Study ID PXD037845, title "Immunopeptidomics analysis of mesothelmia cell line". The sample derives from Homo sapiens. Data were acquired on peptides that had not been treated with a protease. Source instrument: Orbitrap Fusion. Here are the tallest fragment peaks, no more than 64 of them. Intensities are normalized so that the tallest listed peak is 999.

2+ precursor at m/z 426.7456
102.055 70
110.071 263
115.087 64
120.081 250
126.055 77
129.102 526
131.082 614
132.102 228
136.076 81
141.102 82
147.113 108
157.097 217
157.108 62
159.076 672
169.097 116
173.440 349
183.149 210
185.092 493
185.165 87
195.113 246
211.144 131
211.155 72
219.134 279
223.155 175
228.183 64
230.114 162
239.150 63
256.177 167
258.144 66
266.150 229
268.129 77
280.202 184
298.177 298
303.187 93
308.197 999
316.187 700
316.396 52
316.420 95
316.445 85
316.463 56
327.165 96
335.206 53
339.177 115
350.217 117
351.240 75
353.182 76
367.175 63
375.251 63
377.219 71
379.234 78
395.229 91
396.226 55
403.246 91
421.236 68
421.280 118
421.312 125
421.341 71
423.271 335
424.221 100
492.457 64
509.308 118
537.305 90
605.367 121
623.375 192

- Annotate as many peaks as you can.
  131.082 is a2, 132.102 is y1, 159.076 is b2, 219.134 is y2, 230.114 is b3, 266.150 is int(APP), 298.177 is y3-H2O, 308.197 is int(PPL), 316.187 is y3, 327.165 is b4, 379.234 is int(APPL), 395.229 is int(PLPS), 396.226 is a5, 424.221 is b5, 509.308 is a6, 537.305 is b6, 605.367 is y6-H2O, 623.375 is y6

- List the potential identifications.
  SAAPPLPSL, probability 99%

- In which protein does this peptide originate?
  UPF0606 protein KIAA1549 (KIAA1549, Q9HCM3), residues 913 to 921.

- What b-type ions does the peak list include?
  b2, b3, b4, b5 and b6.

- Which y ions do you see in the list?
  y1, y2, y3 and y6.

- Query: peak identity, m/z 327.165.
  Ion b4 is the peak at m/z 327.165: the first 4 residues (SAAP), charge 1+.